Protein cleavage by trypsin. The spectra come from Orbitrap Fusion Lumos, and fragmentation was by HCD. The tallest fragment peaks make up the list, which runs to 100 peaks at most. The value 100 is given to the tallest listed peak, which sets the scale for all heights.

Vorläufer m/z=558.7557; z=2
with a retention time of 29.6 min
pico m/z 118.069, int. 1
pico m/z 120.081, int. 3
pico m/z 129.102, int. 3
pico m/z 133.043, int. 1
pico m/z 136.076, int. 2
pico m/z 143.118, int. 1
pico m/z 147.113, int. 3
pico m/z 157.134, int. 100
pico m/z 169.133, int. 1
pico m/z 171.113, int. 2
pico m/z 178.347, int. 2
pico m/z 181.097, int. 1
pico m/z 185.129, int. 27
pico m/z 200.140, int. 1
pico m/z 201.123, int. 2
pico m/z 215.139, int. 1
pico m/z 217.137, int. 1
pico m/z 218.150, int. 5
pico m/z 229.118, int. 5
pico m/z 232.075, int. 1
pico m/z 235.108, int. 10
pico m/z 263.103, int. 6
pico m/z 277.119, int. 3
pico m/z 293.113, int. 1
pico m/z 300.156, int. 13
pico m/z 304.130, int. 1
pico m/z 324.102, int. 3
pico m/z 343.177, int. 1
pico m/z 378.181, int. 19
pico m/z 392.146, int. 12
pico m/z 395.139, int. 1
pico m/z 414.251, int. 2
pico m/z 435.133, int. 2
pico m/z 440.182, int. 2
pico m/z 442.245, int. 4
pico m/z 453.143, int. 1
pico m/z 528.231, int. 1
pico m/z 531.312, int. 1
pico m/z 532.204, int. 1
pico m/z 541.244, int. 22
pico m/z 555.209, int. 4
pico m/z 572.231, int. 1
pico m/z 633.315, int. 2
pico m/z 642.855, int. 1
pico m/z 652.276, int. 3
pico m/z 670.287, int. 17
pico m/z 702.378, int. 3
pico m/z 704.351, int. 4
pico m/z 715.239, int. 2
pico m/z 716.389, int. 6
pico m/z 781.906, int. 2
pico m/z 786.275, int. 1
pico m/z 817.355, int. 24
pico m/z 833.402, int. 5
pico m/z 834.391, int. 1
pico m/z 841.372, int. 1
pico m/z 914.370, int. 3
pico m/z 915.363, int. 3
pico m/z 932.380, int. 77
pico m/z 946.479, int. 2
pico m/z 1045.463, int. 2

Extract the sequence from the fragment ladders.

The precursor m/z of 558.7557 at charge 2+ translates to a neutral mass of 1115.497 Da.

Here is the y series, read from the C-terminus and starting from water plus a proton (19.018):
y1 147.113: +128.095 = K
y2 218.150: +71.037 = A
y3 378.181: +160.031 = C(+57.02)
y4 541.244: +163.063 = Y
y5 670.287: +129.043 = E
y6 817.355: +147.068 = F
y7 932.380: +115.025 = D
y8 1045.463: +113.083 = L/I
Step from the last y ion to MH+: 71.04 = A

b ions, from the N-terminus, starting at a proton (1.007):
b2 185.129: +184.122 = a gap (could be A + L/I, in either order)
b3 300.156: +115.027 = D

The assignment is AIDFEYC[+57.0215]AK, and calculation gives its mass as 1115.496 Da. The ladders do not distinguish L from I.

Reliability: 99%
Labelled peaks: 157.134: a2 | 932.380: y7 | 185.129: b2 | 817.355: y6 | 541.244: y4 | 378.181: y3 | 670.287: y5 | 300.156: b3 | 392.146: int(DFE) | 235.108: int(DF-CO) | 263.103: int(DF) | 218.150: y2 | 229.118: int(ID) | 555.209: int(DFEY) | 120.081: imm F | 915.363: y7-NH3 | 652.276: y5-H2O | 914.370: y7-H2O | 324.102: int(YC[+57.0215]) | 277.119: int(FE) | 129.102: y1-H2O | 147.113: y1 | 136.076: imm Y | 435.133: int(EYC[+57.0215]-H2O) | 201.123: y2-NH3 | 1045.463: y8 | 440.182: int(FEY) | 395.139: int(YC[+57.0215]A) | 232.075: int(C[+57.0215]A) | 453.143: int(EYC[+57.0215]) | 133.043: imm C(cam) | 293.113: int(EY) | 200.140: y2-H2O